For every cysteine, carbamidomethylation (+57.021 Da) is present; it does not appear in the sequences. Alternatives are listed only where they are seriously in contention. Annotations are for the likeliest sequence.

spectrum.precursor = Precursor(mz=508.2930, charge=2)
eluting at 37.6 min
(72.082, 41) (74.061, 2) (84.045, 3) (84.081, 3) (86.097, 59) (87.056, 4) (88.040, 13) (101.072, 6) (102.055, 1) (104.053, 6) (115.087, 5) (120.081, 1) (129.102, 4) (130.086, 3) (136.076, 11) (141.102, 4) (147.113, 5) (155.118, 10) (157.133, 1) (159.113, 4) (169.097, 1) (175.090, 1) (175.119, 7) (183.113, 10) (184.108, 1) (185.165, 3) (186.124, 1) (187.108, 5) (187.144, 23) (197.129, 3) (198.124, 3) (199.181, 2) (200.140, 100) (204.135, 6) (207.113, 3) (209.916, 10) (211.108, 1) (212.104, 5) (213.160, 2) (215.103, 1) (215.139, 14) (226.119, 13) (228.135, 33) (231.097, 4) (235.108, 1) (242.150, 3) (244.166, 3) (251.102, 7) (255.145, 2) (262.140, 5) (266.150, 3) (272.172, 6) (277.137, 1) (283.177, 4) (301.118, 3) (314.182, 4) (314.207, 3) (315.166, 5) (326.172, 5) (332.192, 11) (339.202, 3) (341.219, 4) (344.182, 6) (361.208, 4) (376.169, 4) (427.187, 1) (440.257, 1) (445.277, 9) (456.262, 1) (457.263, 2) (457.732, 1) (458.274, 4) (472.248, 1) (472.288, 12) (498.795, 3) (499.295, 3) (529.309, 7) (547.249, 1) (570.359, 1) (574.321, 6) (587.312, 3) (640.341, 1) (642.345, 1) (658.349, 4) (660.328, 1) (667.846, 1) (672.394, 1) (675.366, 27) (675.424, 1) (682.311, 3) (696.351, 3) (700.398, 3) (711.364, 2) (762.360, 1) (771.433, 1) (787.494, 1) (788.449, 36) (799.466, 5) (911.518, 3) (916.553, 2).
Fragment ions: 147.113 = y1 +K | 204.135 = y2 +G | 332.192 = y3 +Q | 445.277 = y4 +I | 574.321 = y5 +E | 675.366 = y6 +T | 788.449 = y7 +I | 228.135 = b2 +NI | 341.219 = b3 +I | 129.102 = y1-H2O | 130.086 = y1-NH3 | 186.124 = y2-H2O | 187.108 = y2-NH3 | 314.182 = y3-H2O | 315.166 = y3-NH3 | 211.108 = b2-NH3 | 87.056 = a1 | 200.140 = a2 | 187.144 = int IT-CO | 197.129 = int IT-H2O | 215.139 = int IT | 231.097 = int TE | 242.150 = int IQ | 326.172 = int ITE-H2O | 344.182 = int ITE | 457.263 = int IITE | 74.061 = immonium T | 84.045 = immonium E-H2O | 84.081 = immonium K-NH3 | 86.097 = immonium L/I | 101.072 = immonium Q | 102.055 = immonium E
Candidate peptides:
1. NIITEIQGK, 99%
Mods: none
Molecular formula: C44H78N12O15
Monoisotopic mass: 1014.5710 Da
Mass error: +0.5 ppm
Bond coverage: 7 of 8
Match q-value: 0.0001
Order taken from the database: N1-I2

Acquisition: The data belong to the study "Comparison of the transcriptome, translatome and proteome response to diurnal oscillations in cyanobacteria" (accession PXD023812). Material from Synechocystis sp. PCC 6803 substr. GT-I was analysed. Experimental condition: strain: PCC 6803 substrain GT-I; material: cells; medium: BG-11; setting: turbidostat photobioreactor, artificial day-night light regime, 7% CO2. Proteolysis was carried out with trypsin. Instrument used: Q Exactive HF. Fragmentation used: HCD.